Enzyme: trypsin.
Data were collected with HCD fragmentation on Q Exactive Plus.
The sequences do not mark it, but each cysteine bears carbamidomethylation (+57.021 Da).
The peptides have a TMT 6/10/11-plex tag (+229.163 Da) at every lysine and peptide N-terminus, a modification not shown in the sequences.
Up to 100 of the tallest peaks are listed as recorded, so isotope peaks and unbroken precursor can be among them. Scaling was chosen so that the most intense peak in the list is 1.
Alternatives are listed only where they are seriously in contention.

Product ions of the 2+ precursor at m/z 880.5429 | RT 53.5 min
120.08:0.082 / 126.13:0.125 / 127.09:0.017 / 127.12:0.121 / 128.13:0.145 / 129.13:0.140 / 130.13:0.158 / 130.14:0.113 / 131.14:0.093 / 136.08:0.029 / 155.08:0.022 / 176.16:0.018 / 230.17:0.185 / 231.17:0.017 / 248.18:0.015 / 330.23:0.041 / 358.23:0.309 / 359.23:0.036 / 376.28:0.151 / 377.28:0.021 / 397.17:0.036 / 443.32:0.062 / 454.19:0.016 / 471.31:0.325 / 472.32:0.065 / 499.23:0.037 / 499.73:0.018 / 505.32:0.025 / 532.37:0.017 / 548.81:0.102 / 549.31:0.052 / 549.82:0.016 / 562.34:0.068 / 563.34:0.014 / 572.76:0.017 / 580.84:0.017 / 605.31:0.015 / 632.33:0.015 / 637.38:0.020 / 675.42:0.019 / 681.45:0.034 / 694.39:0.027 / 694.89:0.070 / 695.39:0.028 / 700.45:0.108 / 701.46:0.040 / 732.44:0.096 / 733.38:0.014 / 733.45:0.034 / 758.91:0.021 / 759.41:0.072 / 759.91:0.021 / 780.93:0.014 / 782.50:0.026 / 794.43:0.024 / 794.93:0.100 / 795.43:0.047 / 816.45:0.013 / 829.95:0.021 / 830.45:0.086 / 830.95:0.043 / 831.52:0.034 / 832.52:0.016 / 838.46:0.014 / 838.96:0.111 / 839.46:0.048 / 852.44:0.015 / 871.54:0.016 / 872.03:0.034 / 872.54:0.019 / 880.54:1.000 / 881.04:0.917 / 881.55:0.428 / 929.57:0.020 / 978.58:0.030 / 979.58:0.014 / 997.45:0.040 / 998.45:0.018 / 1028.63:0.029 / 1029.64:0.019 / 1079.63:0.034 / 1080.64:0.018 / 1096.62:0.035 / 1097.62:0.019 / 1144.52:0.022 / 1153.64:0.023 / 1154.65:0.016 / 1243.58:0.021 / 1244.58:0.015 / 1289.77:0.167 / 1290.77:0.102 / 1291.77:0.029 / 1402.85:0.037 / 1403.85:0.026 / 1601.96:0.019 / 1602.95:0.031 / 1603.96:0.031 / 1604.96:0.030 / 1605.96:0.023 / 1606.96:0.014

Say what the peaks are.
y1	376.28
y2	505.32
y3	562.34
y4	675.42
y5	732.44
y6	831.52
y7	978.58
y8	1079.63
y10	1289.77
y11	1402.85
b1	358.23
b2	471.31
b4	681.45
b5	782.50
b6	929.57
b7	1028.63
a1	330.23
a2	443.32
precursor-H2O++	871.54
precursor-NH3++	872.03
precursor++	880.54
Imm-F	120.08
intact tag	230.17
reporter	126.13
reporter	127.12
reporter	128.13
reporter	129.13
reporter	130.13
reporter	130.14
reporter	131.14
intact tag isotope	231.17
b1 isotope	359.23
y1 isotope	377.28
b2 isotope	472.32
y3 isotope	563.34
y5 isotope	733.45
y6 isotope	832.52
precursor-NH3++ isotope	872.54
precursor++ isotope	881.04
precursor++ 2nd isotope	881.55
y7 isotope	979.58
b7 isotope	1029.64
y8 isotope	1080.64
y10 isotope	1290.77
y10 2nd isotope	1291.77
y11 isotope	1403.85

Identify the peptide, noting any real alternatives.
1. QLPITFVGLGEK (confidence 99%)

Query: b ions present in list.
b1, b2, b4, b5, b6 and b7.

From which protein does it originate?
Signal recognition particle receptor FtsY (ftsY, A0ABX6NIW8), residues 460 to 471.

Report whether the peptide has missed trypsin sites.
None.